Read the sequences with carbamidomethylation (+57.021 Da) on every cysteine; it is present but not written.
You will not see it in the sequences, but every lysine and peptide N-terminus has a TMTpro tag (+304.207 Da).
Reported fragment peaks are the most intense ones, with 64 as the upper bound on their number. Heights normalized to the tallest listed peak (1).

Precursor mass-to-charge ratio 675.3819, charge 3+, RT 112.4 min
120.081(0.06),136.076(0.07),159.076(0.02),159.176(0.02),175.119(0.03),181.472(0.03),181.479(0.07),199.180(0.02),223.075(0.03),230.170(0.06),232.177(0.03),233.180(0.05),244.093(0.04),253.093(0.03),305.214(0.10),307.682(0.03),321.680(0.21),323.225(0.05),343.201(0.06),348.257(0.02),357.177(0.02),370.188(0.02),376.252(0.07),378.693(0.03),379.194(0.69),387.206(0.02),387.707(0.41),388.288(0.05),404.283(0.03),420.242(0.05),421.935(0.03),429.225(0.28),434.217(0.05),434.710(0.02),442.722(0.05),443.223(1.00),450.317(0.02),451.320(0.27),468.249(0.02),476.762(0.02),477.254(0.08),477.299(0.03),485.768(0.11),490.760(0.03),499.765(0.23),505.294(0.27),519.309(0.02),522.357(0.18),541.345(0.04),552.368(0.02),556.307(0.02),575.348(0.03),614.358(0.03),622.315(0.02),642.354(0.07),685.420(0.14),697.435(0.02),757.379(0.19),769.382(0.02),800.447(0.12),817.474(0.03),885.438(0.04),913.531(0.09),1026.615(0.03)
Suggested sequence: AEHDQLLLN[Deamidated]YAK
Chance of being right: 0.99
Modifications: deamidation on N9 | Precursor error: +0.2 ppm | Backbone bonds with an ion: 11 of 11 | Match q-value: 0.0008 | Measured neutral mass: 2023.124 Da | Order not fixed by the main ion series: none
Explained peaks: b5(2+) at 443.223 | b4(2+) at 379.194 | b2 at 505.294 | y1 at 451.320 | b6(2+) at 499.765 | b3(2+) at 321.680 | b4 at 757.379 | y2 at 522.357 | y3 at 685.420 | y4 at 800.447 | tag ion at 305.214 | y5 at 913.531 | immonium Y at 136.076 | b1 at 376.252 | b3 at 642.354 | b5-H2O(2+) at 434.217 | b5 at 885.438 | DQ internal at 244.093 | HD internal at 253.093 | y6 at 1026.615 | a2 at 477.299 | b6-H2O(2+) at 490.760 | a3 at 614.358 | b7(2+) at 556.307 | b4-H2O(2+) at 370.188 | b5-NH3(2+) at 434.710 | DQL internal at 357.177 | a1 at 348.257

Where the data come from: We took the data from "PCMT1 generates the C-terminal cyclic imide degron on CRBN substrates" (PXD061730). The study's record names Homo sapiens and Mus musculus. Conditions of this sample: run type: fraction series; material: hippocampus; tmt channels: wild type and Crbn knockout mice (4 each); fraction: 10. Proteins were cut into peptides with trypsin. Fragment spectra were generated by HCD and measured on Orbitrap Eclipse.